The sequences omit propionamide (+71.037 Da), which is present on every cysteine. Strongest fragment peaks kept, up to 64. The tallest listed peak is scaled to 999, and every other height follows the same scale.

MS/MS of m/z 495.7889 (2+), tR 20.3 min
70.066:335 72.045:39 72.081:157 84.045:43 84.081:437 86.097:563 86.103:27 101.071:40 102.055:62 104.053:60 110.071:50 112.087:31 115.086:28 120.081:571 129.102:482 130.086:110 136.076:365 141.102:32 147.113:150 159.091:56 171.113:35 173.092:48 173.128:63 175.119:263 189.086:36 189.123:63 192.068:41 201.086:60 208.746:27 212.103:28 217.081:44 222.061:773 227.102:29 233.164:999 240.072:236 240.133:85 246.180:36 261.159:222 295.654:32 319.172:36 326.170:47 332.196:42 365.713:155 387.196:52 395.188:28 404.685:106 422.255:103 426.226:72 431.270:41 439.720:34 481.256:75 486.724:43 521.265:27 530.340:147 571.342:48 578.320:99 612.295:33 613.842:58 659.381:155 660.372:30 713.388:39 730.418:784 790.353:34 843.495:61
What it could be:
1) FIAEVQKR 0.99
Formula: C45H75N13O12
Calculated monoisotopic mass: 989.5658 Da
Intensity explained: 55%
Bond coverage: 6 of 7
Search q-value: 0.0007
From protein: Melanoma-associated antigen D1 (Maged1, Q9QYH6)
Residues: 647-654
Species: Mus musculus
Precursor neutral mass: 989.563 Da
Residues whose order the peaks leave open: Q6-K7
Peak assignments: {"y1": 175.119, "y3": 431.270, "y4": 530.340, "y5": 659.381, "y6": 730.418, "y6(2+)": 365.713, "y7": 843.495, "y7(2+)": 422.255, "b2": 261.159, "b3": 332.196, "y6-NH3": 713.388, "a2": 233.164, "int. AE-CO": 173.092, "int. AE": 201.086, "imm. V": 72.081, "imm. E-H2O": 84.045, "imm. K-NH3": 84.081, "imm. L/I": 86.097, "imm. Q": 101.071, "imm. E": 102.055, "imm. R-NH3": 112.087, "imm. F": 120.081}

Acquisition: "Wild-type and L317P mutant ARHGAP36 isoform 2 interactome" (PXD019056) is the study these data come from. This sample is of Mus musculus origin. Sample details: strain: NIH-3T3; material: fibroblast cells; treatment: retroviral transduction of ARHGAP36-LAP; time: 24 hours after transduction; medium: DMEM with 10% calf serum; extract: LAP tandem affinity purification (anti-GFP and S-protein beads), on-bead digest. Protein cleavage by trypsin.